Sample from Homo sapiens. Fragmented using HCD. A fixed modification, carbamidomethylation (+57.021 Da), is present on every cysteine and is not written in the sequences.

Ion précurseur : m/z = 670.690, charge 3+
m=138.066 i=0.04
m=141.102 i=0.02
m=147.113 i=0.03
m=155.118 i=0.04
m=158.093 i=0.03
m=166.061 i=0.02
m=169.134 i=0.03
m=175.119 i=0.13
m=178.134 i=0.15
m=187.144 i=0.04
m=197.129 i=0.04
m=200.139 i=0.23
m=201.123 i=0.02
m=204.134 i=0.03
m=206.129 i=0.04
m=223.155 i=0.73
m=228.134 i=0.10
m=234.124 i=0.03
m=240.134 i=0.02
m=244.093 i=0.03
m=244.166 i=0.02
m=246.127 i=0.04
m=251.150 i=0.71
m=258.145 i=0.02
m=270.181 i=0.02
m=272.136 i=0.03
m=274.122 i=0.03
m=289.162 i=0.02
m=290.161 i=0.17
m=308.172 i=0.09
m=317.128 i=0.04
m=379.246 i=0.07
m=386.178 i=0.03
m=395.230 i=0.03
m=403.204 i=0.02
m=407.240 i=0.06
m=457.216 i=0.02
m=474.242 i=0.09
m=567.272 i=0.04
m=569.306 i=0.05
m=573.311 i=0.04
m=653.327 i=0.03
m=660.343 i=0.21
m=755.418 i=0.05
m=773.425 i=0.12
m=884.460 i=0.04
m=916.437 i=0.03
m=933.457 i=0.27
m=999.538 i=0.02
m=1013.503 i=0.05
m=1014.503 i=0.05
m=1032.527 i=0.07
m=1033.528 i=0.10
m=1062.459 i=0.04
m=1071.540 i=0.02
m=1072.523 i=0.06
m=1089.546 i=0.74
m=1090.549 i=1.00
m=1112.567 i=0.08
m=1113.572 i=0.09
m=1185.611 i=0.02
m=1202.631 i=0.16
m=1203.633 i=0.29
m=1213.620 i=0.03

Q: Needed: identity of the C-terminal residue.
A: Arginine, written R.

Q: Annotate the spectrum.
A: {"175.119": "y1 +R", "289.162": "y2 +N", "403.204": "y3 +N", "474.242": "y4 +A", "573.311": "y5 +V", "660.343": "y6 +S", "773.425": "y7 +I", "933.457": "y8 +C", "1032.527": "y9 +V", "1089.546": "y10 +G", "1202.631": "y11 +I", "158.093": "y1-NH3", "272.136": "y2-NH3", "386.178": "y3-NH3", "457.216": "y4-NH3", "755.418": "y7-H2O", "916.437": "y8-NH3", "1071.540": "y10-H2O", "1072.523": "y10-NH3", "1185.611": "y11-NH3", "240.134": "int(SVA-H2O)", "258.145": "int(SVA)", "270.181": "int(IGV)", "308.172": "int(HIG)", "317.128": "int(GVC)", "379.246": "int(KHI)", "407.240": "int(HIGV)", "1090.549": "y10+i"}

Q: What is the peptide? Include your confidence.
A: EIRSGKHIGVCISVANNR (99%)

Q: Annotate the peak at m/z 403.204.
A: m/z: 403.204 | Ion: y3 | Description: the last 3 residues (NNR), charge 1+

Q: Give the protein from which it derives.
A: Heterogeneous nuclear ribonucleoprotein Q (SYNCRIP, O60506), residues 227 to 244.